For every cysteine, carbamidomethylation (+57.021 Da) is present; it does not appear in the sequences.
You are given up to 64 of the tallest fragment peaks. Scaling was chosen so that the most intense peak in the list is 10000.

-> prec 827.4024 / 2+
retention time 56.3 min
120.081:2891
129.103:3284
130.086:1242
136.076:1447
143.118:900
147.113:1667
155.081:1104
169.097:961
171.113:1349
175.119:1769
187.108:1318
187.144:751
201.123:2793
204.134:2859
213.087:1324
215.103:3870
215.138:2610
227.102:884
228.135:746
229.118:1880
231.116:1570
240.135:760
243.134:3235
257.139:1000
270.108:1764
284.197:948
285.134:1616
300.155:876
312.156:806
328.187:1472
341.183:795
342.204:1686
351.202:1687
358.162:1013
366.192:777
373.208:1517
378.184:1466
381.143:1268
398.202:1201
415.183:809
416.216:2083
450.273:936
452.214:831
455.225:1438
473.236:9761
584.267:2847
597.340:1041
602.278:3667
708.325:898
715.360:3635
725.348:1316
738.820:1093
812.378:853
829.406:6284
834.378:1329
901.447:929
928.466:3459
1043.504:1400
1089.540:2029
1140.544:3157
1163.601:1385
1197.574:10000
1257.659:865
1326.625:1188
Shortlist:
1. VDIEGPDVNLEGPDGK - 50%
2. VDLEGPDVNLEGPDGK - 50%
Labelled peaks under the best match: y1 at 147.113 | y2 at 204.134 | y4 at 416.216 | y5 at 473.236 | y6 at 602.278 | y7 at 715.360 | y8 at 829.406 | y9 at 928.466 | y10 at 1043.504 | y11 at 1140.544 | y12 at 1197.574 | y13 at 1326.625 | b2 at 215.103 | b3 at 328.187 | y1-H2O at 129.103 | y1-NH3 at 130.086 | y4-H2O at 398.202 | y5-H2O at 455.225 | y6-H2O at 584.267 | y8-NH3 at 812.378 | b7-H2O at 708.325 | a2 at 187.108 | int GP at 155.081 | int DI-CO at 201.123 | int PD at 213.087 | int IE-CO at 215.138 | int NL at 228.135 | int DI at 229.118 | int IE at 243.134 | int GPD at 270.108 | int IEG at 300.155 | int PDV at 312.156 | int DIE at 358.162 | int DIEG at 415.183

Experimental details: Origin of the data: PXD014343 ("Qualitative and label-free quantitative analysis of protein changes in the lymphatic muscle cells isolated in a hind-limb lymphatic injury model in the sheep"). The sample derives from Ovis aries. Primary lymphatic muscle cells (passages 5-7) lysed in 8 M urea/2% SDS/ammonium bicarbonate, sonicated, reduced, alkylated, trypsin digested; label-free LC-MS/MS on Q Exactive Plus (spectral counting and MS1 area). Proteolytic enzyme: trypsin.